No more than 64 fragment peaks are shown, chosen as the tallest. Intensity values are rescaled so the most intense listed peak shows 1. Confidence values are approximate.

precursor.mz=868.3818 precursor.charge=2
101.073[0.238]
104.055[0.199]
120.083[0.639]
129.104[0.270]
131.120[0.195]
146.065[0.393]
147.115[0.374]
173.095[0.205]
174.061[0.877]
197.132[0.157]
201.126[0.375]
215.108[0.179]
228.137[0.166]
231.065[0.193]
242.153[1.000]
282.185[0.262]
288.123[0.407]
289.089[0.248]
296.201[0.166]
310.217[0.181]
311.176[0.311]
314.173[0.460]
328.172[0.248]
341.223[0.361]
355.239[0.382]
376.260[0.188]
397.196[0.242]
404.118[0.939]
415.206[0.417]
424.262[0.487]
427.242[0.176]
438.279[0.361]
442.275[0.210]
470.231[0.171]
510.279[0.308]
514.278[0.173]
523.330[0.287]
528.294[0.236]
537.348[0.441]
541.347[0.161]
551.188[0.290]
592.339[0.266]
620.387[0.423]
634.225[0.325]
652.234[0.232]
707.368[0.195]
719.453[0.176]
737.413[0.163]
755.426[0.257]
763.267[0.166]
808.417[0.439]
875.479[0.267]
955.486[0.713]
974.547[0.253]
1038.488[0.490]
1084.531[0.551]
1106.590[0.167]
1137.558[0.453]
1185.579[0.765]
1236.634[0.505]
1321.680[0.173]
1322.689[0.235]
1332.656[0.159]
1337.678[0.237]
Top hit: (+42.01)-MDDFTEFTDSETKK - confident, 99%
PTMs: acetylation on the N-terminus
Chemical formula: C74H110N16O30S
Calculated monoisotopic mass: 1734.7294 Da
Precursor mass error: +11.3 ppm
Matched intensity: 39%
Bonds covered: 11 of 13
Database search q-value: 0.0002
Protein's organism: Carnobacterium maltaromaticum
Residues whose order the peaks leave open: S10-E11, T12-K13
Identified fragments:
404.118 b3
174.061 b1
1185.579 y10
955.486 y8
120.083 immonium F
1084.531 y9
808.417 y7
146.065 a1
147.115 y1
634.225 b5-H2O
551.188 b4
129.104 y1-H2O
592.339 y5
289.089 b2
652.234 b5
104.055 immonium M
707.368 y6
376.260 y3
763.267 b6-H2O
1332.656 y11

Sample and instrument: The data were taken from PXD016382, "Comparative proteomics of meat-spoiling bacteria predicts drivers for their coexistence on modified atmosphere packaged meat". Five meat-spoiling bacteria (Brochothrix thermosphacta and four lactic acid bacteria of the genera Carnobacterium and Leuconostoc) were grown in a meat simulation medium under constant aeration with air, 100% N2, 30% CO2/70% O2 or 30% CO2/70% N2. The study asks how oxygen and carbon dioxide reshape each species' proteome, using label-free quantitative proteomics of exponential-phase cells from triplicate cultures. The sample: material: bacterial cells; medium: meat simulation medium; time: exponential growth phase. Proteolysis: trypsin. Peptides were fragmented with HCD and the spectra were recorded on Q Exactive HF-X.